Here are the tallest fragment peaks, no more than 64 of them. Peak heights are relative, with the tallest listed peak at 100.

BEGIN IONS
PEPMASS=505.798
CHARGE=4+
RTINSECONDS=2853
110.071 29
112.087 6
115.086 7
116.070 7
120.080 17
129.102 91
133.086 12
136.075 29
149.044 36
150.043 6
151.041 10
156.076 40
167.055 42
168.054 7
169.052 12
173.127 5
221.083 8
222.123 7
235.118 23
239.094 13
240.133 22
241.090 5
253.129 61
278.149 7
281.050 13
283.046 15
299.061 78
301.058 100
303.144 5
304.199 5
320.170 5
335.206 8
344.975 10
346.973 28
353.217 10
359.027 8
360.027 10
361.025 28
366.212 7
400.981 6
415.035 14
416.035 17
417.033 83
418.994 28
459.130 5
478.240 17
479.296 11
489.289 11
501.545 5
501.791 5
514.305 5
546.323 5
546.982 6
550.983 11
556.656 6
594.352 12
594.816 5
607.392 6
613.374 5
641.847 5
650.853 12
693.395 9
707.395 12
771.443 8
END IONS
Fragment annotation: 110.071 -> immonium H, 112.087 -> immonium R-NH3, 120.080 -> immonium F, 156.076 -> y1, 222.123 -> b2-H2O, 235.118 -> y2-H2O, 240.133 -> b2, 253.129 -> y2, 304.199 -> y5²⁺, 335.206 -> b3-H2O, 353.217 -> b3, 366.212 -> y3, 479.296 -> y4, 501.545 -> precursor-NH3⁴⁺, 501.791 -> precursor-NH3⁴⁺ 13C, 556.656 -> y14³⁺, 594.352 -> y15³⁺, 607.392 -> y5, 641.847 -> b11-H2O²⁺, 650.853 -> b11²⁺, 707.395 -> b12²⁺, 771.443 -> b13²⁺
Proposed sequence: [Gln->pyro-Glu]-QKIQFKRETASLKLLPH
Match confidence: very strong, 99%
Mods: cyclisation to pyroglutamate on the N-terminus | Elemental formula: C93H154N26O24 | Explained intensity: 28% | Backbone bonds with an ion: 8 of 16

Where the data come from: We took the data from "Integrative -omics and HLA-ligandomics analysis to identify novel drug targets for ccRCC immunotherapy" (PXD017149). Derived from Homo sapiens. HLA ligandomics of clear cell renal cell carcinoma tumors, paired non-tumor kidney tissue and benign tissues was used to find tumor-exclusive HLA-presented peptides. These were intersected with ccRCC-enriched pathway genes from transcriptomics to propose immunotherapy targets. Experimental condition: material: tumor tissue; clinical group: clear cell renal cell carcinoma; extract: HLA class II peptides (Tü39 and L243 immunoprecipitation). There was no protease digestion in this experiment. These are HCD spectra acquired on LTQ Orbitrap.